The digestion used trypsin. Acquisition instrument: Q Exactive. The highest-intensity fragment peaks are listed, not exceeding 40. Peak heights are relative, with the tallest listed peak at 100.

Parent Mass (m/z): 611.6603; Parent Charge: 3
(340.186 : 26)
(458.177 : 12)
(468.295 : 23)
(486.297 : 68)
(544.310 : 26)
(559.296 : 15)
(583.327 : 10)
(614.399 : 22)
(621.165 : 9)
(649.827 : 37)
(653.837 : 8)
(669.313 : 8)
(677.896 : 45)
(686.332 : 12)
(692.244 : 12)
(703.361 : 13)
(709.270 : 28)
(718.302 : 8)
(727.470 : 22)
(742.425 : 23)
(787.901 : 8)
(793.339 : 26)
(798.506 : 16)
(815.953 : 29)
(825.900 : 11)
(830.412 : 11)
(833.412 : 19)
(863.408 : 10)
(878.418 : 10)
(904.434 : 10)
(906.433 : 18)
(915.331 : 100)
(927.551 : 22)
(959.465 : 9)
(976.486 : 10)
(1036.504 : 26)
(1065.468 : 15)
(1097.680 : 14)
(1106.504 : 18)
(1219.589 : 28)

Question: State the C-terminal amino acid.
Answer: Lysine, written K.

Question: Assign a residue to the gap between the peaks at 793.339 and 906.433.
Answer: Here the gap is 113.094, a match for leucine or isoleucine (L/I) with its residue mass of 113.084.

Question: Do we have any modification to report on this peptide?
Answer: The answer is no.

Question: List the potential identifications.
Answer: SDFEKEGLEALKPELK
Est. probability: 0.99

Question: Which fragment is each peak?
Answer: 340.186 is internal PEL, 486.297 is y4, 544.310 is y14+++, 614.399 is y5, 677.896 is y12++, 718.302 is b6-H2O, 727.470 is y6, 742.425 is y13++, 793.339 is b7, 798.506 is y7, 815.953 is y14++, 906.433 is b8, 927.551 is y8, 1106.504 is b10, 1219.589 is b11